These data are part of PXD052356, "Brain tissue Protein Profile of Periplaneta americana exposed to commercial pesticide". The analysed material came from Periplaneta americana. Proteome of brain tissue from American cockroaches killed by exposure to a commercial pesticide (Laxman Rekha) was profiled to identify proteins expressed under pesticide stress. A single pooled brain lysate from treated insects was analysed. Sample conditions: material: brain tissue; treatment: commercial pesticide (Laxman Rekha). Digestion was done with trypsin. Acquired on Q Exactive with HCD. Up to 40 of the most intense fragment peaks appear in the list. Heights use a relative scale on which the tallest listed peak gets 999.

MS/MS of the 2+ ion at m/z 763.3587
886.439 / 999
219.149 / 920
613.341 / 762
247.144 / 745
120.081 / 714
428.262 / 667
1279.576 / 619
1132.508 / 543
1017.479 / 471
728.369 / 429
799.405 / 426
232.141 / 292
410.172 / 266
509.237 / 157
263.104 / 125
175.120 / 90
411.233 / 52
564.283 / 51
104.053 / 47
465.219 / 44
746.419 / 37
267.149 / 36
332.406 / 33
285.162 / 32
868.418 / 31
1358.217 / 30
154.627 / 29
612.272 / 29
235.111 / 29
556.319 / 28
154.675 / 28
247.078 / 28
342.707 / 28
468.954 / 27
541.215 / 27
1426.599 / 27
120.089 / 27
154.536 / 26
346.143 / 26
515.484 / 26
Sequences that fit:
1. VFFDMSADGQPVGR [high, 99%]
PTMs: none
Precursor mass error: -0.2 ppm
Matched intensity: 93%
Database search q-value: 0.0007
Species: Periplaneta americana
Precursor neutral mass: 1524.703 Da
Order not shown by the fragments: V1-F2, P11-V12
Peak annotations:
104.053 imm. M
120.081 imm. F
175.120 y1
219.149 a2
232.141 y2
247.144 b2
263.104 int(FD)
410.172 int(FFD)
411.233 y4-NH3
428.262 y4
509.237 b4
541.215 int(FFDM)
556.319 y5
613.341 y6
728.369 y7
799.405 y8
886.439 y9
1017.479 y10
1132.508 y11
1279.576 y12